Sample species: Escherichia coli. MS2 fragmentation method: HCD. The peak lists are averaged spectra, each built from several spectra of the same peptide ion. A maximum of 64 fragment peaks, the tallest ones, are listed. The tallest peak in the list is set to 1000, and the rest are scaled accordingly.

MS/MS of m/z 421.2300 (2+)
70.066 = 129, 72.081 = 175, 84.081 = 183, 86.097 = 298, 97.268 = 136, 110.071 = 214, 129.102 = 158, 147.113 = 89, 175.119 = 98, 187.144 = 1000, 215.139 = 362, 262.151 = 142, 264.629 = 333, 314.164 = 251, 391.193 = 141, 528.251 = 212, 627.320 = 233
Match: TIVHESR (prob. 99%)
Intensity explained: 83%; Bonds covered: 5 of 6; Species: Escherichia coli
Peak labels: 175.119 = y1, 262.151 = y2, 391.193 = y3, 528.251 = y4, 264.629 = y4²⁺, 627.320 = y5, 314.164 = y5²⁺, 215.139 = b2, 187.144 = a2, 72.081 = immonium V, 86.097 = immonium L/I, 110.071 = immonium H